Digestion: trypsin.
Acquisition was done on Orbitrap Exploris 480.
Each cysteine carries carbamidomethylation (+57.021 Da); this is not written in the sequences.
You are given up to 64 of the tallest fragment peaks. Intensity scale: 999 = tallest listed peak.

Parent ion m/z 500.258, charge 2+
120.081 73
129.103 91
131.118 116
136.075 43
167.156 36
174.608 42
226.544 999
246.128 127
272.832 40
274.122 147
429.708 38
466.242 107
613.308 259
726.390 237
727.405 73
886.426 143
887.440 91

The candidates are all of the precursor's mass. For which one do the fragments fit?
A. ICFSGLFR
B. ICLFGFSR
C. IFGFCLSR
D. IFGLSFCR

ICLFGFSR, option B.

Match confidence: confident, 99%
Interpreted peaks:
mz,ion
120.081,imm. F
246.128,a2
274.122,b2
466.242,y4
613.308,y5
726.390,y6
886.426,y7